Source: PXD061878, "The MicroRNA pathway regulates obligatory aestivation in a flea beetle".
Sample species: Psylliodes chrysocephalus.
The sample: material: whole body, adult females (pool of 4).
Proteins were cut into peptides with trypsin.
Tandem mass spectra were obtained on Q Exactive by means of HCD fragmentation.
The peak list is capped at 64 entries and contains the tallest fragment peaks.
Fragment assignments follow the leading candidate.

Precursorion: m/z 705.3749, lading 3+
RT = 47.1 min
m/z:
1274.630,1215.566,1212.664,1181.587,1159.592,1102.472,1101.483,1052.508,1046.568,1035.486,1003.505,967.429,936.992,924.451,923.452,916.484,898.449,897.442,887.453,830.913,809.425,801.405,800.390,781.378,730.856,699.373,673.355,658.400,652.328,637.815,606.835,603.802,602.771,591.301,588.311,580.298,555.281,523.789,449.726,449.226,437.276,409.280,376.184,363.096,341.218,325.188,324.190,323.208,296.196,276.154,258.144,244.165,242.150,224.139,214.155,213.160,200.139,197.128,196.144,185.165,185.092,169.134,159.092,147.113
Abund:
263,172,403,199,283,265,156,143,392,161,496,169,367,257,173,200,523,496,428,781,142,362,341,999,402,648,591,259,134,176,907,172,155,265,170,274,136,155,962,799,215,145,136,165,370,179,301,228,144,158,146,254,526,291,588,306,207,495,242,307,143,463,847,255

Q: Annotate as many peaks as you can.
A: 147.113 is y1 +K | 276.154 is y2 +E | 673.355 is y6 | 1003.505 is y9 +SDK | 1159.592 is y11 +GV | 580.298 is y11²⁺ | 1274.630 is y12 +D | 637.815 is y12²⁺ | 730.856 is y13²⁺ +W | 781.378 is y14²⁺ +T | 830.913 is y15²⁺ +V | 887.453 is y16²⁺ +I | 936.992 is y17²⁺ +V | 242.150 is b2 +QL | 341.218 is b3 +V | 258.144 is y2-H2O | 224.139 is b2-H2O | 323.208 is b3-H2O | 324.190 is b3-NH3 | 437.276 is b4-NH3 | 214.155 is a2 | 699.373 is parent-H2O³⁺ | 185.092 is internal PS | 185.165 is internal LV-CO | 213.160 is internal LV | 159.092 is immonium W

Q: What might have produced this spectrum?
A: QLVIVTWDGVSDKPSNVEK [high]

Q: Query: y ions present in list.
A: y1, y2, y6, y9, y11, y12, y13, y14, y15, y16 and y17.